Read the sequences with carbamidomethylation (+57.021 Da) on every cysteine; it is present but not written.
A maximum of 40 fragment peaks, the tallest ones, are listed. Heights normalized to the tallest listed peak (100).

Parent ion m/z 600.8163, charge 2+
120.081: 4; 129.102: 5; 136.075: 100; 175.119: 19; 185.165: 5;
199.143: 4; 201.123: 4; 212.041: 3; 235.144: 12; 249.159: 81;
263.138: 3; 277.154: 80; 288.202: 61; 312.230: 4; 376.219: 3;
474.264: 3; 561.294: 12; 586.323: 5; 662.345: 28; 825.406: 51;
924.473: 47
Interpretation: YLVYTSADIR 0.99
PTMs: none | Calculated monoisotopic mass: 1199.6186 Da | Backbone bonds with an ion: 7 of 9 | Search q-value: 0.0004 | Observed mass: 1199.618 Da | Order not fixed by the main ion series: Y1-L2, A7-D8
Fragment ions:
y_1 175.119
y_2 288.202
y_4 474.264
y_5 561.294
y_6 662.345
y_7 825.406
y_8 924.473
b_2 277.154
b_3 376.219
a_2 249.159
VY-CO internal 235.144
VY internal 263.138
imm Y 136.075

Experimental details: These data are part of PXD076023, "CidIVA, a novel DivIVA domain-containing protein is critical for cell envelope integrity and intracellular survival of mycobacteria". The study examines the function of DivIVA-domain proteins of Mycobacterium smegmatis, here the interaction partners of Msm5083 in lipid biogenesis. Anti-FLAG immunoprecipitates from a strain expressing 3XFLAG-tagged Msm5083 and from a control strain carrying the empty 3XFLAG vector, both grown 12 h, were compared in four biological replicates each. Peptides were produced with trypsin as the protease. Peptides were fragmented with HCD and the spectra were recorded on orbitrap.